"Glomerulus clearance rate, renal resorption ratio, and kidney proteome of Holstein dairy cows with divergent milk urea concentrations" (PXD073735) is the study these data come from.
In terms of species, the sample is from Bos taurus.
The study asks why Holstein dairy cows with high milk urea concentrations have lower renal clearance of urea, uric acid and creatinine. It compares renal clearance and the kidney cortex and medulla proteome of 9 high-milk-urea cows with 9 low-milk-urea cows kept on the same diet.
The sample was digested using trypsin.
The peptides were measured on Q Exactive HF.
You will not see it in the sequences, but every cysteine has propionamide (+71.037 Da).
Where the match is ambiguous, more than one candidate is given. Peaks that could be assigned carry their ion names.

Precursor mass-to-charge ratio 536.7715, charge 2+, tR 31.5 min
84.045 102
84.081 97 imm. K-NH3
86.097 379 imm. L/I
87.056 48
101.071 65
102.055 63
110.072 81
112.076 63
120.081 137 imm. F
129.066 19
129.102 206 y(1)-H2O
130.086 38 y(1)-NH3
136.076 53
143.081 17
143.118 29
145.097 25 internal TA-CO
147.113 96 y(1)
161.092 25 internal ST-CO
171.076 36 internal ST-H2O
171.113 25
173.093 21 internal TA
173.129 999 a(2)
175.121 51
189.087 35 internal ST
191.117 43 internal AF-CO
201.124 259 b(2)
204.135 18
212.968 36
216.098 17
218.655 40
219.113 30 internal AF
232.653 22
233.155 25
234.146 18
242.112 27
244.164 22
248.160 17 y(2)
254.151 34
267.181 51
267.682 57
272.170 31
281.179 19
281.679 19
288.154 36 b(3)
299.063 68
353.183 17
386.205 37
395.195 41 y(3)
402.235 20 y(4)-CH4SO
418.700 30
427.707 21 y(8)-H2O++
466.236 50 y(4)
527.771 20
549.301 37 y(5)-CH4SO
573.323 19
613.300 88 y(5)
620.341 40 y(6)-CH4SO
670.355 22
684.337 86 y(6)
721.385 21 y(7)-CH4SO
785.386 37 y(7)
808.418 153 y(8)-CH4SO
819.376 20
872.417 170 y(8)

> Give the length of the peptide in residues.
Peptide length = 10 residues.

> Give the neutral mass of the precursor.
Multiplying (m/z − 1.00728) by 2 gives a neutral mass of 1071.528 Da.

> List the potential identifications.
- SISTAFAM[Oxidation]TK - 0.99

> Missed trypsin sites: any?
It has none.

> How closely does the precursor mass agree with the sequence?
Calculation gives m/z 536.7708, hence an error of +1.3 ppm.

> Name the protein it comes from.
Antithrombin-III (SERPINC1, P41361), residues 115 to 124.

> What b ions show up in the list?
b2 and b3.